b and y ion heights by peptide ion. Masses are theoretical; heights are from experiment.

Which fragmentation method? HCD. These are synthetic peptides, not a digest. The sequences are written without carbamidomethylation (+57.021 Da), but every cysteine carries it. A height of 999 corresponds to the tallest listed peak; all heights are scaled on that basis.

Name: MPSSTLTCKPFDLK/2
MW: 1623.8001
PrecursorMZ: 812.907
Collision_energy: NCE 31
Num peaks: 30
147.113 240 y1
229.101 190 b2
260.197 659 y2
316.133 200 b3
375.224 100 y3
403.165 70 b4
504.212 90 b5
522.292 40 y4
561.305 30 y9++
611.829 40 y10++
617.296 110 b6
619.345 689 y5
655.345 120 y11++
683.312 90 b12++
698.861 180 y12++
718.344 50 b7
739.855 70 b13++
747.387 999 y13++
878.375 40 b8
907.471 250 y7
1006.470 130 b9
1008.518 569 y8
1121.602 280 y9
1222.650 220 y10
1250.591 50 b11
1309.682 170 y11
1365.618 250 b12
1396.714 310 y12
1478.702 40 b13
1493.767 100 y13

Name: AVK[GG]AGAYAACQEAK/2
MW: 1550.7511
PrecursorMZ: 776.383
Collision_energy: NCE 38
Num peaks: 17
147.113 170 y1
171.113 120 b2
218.150 280 y2
347.193 120 y3
389.182 100 y7++
413.251 749 b3
475.251 250 y4
484.288 130 b4
635.282 619 y5
691.330 60 y12++
706.319 559 y6
777.356 549 y7
940.419 470 y8
1011.456 230 y9
1068.478 999 y10
1139.515 969 y11
1381.653 60 y12

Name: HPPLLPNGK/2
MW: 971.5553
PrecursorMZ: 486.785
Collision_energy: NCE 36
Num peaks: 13
147.113 470 y1
204.134 220 y2
235.119 859 b2
318.177 90 y3
369.729 360 y7++
415.230 999 y4
418.255 390 y8++
445.256 90 b4
528.314 220 y5
558.340 130 b5
641.398 110 y6
738.451 370 y7
835.504 290 y8

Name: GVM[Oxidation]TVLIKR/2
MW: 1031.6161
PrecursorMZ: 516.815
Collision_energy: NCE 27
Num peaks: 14
157.097 220 b2
175.119 539 y1
303.214 130 y2
304.133 200 b3
405.180 90 b4
416.298 130 y3
429.760 200 b8++
438.770 999 y7++
488.305 50 y8++
504.249 100 b5
529.382 599 y4
628.450 290 y5
729.498 609 y6
876.534 400 y7

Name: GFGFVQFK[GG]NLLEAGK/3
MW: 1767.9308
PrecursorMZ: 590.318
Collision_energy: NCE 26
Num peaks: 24
147.113 10 y1
204.134 50 y2
205.097 190 b2
262.119 90 b3
275.171 80 y3
404.214 100 y4
409.187 40 b4
493.785 60 y8++
508.255 40 b5
513.264 10 b8++
517.298 170 y5
567.319 110 y9++
570.285 10 b9++
626.827 20 b10++
630.382 60 y6
631.349 130 y10++
636.314 20 b6
680.883 280 y11++
744.425 160 y7
754.417 120 y12++
782.928 999 y13++
986.563 40 y8
1133.631 60 y9
1261.690 20 y10

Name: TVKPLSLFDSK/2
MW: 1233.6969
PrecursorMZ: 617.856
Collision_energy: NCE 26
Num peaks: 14
147.113 20 y1
201.123 90 b2
234.145 160 y2
329.218 40 b3
349.172 20 y3
453.750 30 y8++
496.240 20 y4
517.798 529 y9++
696.356 40 y6
739.471 20 b7
809.440 20 y7
906.493 999 y8
1001.567 100 b9
1034.588 150 y9

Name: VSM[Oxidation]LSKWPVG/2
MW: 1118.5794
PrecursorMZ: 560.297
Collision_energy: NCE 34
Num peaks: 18
175.108 70 y2
187.108 260 b2
272.160 999 y3
334.143 260 b3
424.720 80 b7++
447.227 90 b4
458.240 440 y4
467.247 60 y8++
473.247 200 b8++
510.763 50 y9++
534.259 80 b5
586.335 130 y5
673.367 320 y6
786.451 250 y7
848.433 310 b7
933.486 60 y8
945.486 20 b8
1020.518 50 y9

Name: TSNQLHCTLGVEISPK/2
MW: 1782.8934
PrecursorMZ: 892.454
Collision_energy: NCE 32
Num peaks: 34
147.113 200 y1
189.087 40 b2
244.166 999 y2
303.130 50 b3
331.198 450 y3
431.188 250 b4
444.282 130 y4
544.273 130 b5
556.761 40 b10++
573.324 140 y5
606.296 50 b11++
620.821 170 y11++
670.817 60 b12++
672.393 40 y6
677.363 60 y12++
681.331 250 b6
729.414 150 y7
741.393 40 y13++
798.414 90 y14++
819.401 60 b15++
841.362 130 b7
841.930 70 y15++
842.498 80 y8
942.410 100 b8
943.546 190 y9
1055.494 130 b9
1103.577 280 y10
1112.515 140 b10
1211.584 220 b11
1240.635 480 y11
1340.626 330 b12
1353.719 120 y12
1453.710 130 b13
1540.742 150 b14

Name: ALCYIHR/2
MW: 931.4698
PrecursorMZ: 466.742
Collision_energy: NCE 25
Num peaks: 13
175.119 140 y1
185.128 220 b2
312.178 180 y2
345.159 190 b3
374.682 839 y5++
425.262 200 y3
431.224 300 y6++
508.222 50 b4
588.325 490 y4
621.307 30 b5
748.356 999 y5
758.365 40 b6
861.440 20 y6